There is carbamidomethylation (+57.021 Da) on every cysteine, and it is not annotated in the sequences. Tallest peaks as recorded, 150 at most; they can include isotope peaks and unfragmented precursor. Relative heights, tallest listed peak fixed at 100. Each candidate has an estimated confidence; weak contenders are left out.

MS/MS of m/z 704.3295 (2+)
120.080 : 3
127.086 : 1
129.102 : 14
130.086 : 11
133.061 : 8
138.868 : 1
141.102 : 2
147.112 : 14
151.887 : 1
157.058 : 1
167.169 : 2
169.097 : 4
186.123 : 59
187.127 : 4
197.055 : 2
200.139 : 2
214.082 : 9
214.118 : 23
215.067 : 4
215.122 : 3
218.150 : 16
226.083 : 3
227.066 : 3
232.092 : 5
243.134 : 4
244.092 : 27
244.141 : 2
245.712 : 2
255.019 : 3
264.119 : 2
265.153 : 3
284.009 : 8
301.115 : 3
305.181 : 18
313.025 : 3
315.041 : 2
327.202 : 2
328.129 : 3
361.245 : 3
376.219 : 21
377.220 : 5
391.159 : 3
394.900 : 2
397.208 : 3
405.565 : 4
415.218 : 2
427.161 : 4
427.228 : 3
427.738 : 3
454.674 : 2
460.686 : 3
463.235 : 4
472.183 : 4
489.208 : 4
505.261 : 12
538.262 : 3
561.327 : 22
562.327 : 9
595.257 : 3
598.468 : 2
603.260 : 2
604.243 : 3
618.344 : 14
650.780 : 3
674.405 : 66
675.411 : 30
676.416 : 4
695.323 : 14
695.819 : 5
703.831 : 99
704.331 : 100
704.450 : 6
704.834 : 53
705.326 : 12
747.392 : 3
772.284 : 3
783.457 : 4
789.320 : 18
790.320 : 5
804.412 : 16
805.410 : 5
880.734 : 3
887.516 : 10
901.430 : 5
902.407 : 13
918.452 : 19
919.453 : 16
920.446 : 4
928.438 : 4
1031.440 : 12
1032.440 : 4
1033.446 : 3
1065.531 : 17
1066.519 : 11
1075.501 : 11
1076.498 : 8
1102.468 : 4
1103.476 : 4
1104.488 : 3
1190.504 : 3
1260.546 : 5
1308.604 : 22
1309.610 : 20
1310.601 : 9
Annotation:
147.112: y1
218.150: y2
305.181: y3
376.219: y4
505.261: y5
618.344: y6
747.392: y7
804.412: y8
918.452: y9
1065.531: y10
1308.604: y12
215.067: b2
604.243: b5
1103.476: b10
1190.504: b11
129.102: y1-H2O
130.086: y1-NH3
200.139: y2-H2O
901.430: y9-NH3
197.055: b2-H2O
472.183: b4-H2O
772.284: b7-H2O
695.323: parent-H2O²⁺
301.115: internal-NGE
391.159: internal-DQF
120.080: imm. F
377.220: y4+i
695.819: parent-H2O²⁺+i
805.410: y8+i
919.453: y9+i
1104.488: b10+i
1309.610: y12+i
Ranking:
  (+42.01)-GDQFNGELEASAK	0.90
Modifications: acetylation on the N-terminus
Formula: C59H90N16O24
Matched intensity: 28%

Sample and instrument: Biological source: Homo sapiens. Note that fragmentation was by HCD.